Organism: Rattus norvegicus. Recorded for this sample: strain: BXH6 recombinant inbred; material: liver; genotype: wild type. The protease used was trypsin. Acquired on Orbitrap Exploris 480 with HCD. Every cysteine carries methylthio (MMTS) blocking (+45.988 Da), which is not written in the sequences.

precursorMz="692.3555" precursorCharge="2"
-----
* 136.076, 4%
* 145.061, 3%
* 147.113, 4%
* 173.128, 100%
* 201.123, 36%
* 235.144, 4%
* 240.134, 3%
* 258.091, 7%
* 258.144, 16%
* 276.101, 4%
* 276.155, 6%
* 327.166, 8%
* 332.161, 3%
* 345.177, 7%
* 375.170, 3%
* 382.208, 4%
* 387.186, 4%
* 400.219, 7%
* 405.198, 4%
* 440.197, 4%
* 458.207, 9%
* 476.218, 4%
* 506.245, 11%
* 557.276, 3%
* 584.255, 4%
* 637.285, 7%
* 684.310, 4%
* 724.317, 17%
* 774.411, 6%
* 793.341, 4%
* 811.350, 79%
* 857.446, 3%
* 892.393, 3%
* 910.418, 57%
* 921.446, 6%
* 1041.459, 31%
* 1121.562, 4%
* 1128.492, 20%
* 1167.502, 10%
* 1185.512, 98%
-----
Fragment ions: y8 = 774.411; y9 +M(+15.99) = 921.446; y11 +SI = 1121.562; b8 = 811.350; y9-CH4SO = 857.446; b3-H2O = 332.161; b8-H2O = 793.341; a2 = 235.144; Imm-Y = 136.076
Top hit: VYSIM(+15.99)GGSIDGLR [fairly confident]
Chemical formula: C59H98N16O20S
Bond coverage: 4 of 12
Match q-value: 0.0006
Measured neutral mass: 1382.696 Da
Order not shown by the fragments: V1-Y2, S3-I4, G6-S8, I9-R13